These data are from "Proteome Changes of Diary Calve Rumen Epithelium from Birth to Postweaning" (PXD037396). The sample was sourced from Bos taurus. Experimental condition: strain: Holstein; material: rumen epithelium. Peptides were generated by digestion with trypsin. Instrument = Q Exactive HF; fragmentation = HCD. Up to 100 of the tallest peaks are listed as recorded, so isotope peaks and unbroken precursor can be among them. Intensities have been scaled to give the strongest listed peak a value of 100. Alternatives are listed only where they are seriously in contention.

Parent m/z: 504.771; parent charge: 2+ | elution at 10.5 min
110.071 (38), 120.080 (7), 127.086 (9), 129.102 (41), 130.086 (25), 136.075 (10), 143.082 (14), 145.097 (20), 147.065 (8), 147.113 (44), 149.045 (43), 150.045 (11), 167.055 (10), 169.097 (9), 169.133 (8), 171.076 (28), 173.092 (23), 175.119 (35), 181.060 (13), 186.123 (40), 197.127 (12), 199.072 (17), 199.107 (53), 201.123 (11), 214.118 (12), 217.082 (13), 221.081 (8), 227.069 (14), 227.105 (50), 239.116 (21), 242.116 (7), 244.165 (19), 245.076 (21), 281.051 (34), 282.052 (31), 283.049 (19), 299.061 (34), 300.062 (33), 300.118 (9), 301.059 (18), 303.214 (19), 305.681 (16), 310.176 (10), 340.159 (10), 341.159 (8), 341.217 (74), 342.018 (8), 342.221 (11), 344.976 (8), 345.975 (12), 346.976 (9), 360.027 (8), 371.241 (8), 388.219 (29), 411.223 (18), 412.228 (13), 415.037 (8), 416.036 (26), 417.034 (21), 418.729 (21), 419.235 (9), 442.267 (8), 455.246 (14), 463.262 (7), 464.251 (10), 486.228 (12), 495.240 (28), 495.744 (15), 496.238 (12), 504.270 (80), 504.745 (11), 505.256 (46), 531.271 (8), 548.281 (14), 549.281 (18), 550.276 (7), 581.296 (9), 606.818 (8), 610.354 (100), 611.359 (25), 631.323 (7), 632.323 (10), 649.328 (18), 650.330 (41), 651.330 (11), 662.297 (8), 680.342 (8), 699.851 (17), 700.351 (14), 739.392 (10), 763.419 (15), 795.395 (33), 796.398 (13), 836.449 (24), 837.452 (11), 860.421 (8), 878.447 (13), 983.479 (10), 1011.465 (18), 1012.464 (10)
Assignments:
147.113,y_1
244.165,y_2
341.217,y_3
442.267,y_4
610.354,y_6
305.681,y_6++
739.392,y_7
836.449,y_8
418.729,y_8++
173.092,b_2
129.102,y_1-H2O
130.086,y_1-NH3
145.097,a_2
464.251,internal PATPP
496.238,internal PEPAT
342.221,y_3 isotope
611.359,y_6 isotope
837.452,y_8 isotope
Best hit: ATPEPATPPK
Probability: 99%
Next best: nothing close
Monoisotopic mass: 1007.5288 Da
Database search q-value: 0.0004
Species: Bos taurus
Residues the ladder does not order: A1-T2, P5-A6